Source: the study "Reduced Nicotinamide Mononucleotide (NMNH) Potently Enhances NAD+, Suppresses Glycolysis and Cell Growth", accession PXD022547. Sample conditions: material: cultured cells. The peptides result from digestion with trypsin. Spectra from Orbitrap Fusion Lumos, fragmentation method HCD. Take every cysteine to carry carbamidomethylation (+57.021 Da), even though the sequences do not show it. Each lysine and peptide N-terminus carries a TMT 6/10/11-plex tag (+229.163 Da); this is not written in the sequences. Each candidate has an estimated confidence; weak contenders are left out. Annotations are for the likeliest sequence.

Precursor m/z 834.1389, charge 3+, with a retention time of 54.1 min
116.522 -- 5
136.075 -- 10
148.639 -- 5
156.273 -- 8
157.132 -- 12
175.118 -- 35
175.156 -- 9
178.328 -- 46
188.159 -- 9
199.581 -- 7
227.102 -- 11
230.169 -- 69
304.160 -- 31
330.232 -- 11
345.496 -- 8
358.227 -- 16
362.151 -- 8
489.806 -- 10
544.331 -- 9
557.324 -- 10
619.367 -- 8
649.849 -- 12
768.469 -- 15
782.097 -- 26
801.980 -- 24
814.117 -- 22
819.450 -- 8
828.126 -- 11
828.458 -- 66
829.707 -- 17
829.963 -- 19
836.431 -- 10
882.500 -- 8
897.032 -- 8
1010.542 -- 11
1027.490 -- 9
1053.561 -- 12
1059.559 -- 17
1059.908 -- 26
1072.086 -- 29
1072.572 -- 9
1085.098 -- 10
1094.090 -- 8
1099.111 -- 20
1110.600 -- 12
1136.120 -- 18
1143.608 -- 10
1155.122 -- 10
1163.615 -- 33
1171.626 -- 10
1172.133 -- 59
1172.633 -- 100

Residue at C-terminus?
Residue: arginine (R).

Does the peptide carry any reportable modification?
No, nothing to report.

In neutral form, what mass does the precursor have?
2499.395 Da, i.e. (m/z − 1.00728) × 3.

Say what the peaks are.
136.075 (imm. Y); 175.118 (y1); 230.169 (cleaved tag); 304.160 (y2); 330.232 (a1); 358.227 (b1); 544.331 (b3); 768.469 (y8^2); 828.126 (p-H2O^3); 828.458 (p-NH3^3); 836.431 (b5); 897.032 (b9^2); 1072.086 (y13^2); 1099.111 (b12^2); 1155.122 (b13-NH3^2)

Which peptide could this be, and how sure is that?
* QSVYEEKLKQFEER | 0.99

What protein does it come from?
Eukaryotic translation initiation factor 3 subunit A (EIF3A, Q14152), residues 769 to 782.